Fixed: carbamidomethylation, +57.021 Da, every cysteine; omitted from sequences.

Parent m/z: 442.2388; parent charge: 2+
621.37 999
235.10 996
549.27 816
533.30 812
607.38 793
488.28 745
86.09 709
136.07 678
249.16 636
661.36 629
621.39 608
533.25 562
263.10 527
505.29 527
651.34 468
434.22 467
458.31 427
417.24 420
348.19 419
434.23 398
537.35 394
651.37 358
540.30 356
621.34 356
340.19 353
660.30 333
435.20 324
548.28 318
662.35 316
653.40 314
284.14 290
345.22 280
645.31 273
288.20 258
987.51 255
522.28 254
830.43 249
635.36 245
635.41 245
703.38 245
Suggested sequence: DFYLLGR
How sure: 0.90
Molecular formula: C42H62N10O11
Share of listed intensity explained: 9%
Bond coverage: 3 of 6
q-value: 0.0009
Source protein: Gamma-tubulin complex component 4 (TUBGCP4, Q9UGJ1)
Position in protein: 359-365
Taxon: Homo sapiens
Observed mass: 882.463 Da
Residues the ladder does not order: D1-F2, L5-R7
Fragment assignments:
mz,ion
621.37,y5
458.31,y4
345.22,y3

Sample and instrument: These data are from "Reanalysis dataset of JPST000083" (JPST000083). Sample from Homo sapiens. Recorded for this sample: strain: 414C2 induced pluripotent stem cell line; material: cells. Digest: trypsin. Note that the instrument was TripleTOF 5600.